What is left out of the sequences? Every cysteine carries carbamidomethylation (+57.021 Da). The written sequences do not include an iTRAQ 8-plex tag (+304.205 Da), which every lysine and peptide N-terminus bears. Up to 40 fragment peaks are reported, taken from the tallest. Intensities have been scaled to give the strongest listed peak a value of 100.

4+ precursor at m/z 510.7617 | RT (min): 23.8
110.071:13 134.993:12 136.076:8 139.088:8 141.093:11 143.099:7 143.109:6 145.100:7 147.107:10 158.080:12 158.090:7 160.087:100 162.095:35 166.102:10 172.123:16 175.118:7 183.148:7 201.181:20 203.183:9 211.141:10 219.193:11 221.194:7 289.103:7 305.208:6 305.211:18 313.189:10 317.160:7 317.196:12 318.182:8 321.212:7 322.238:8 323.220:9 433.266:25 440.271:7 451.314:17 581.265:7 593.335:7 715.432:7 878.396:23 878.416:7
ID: QPPLLGDHPAEYGEGR - 90%
Molecular formula: C83[13C]7H138N25[15N]O28; Precursor mass error: -9.9 ppm; Intensity explained: 21%; Bond coverage: 4 of 15; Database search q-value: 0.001
Explained peaks: {"y1": 175.118, "y5": 581.265, "y8": 878.396, "b1": 433.266, "y1-NH3": 158.090, "imm. H": 110.071, "imm. Y": 136.076, "whole tag": 305.211}

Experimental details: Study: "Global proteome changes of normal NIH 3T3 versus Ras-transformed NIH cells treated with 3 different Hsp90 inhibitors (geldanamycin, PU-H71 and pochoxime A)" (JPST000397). Taxonomy: Mus musculus. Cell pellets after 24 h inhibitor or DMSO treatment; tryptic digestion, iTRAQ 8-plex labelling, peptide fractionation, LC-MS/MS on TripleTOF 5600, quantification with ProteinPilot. Recorded for this sample: material: cultured fibroblast cells; time: 24 h treatment; medium: DMEM with 10% fetal bovine serum; mixed in run: normal NIH-3T3 and Ras-transformed NIH-3T3 cells treated with vehicle (DMSO), geldanamycin, PU-H71 or pochoxime A. Digest: trypsin. The instrument used was TripleTOF 5600.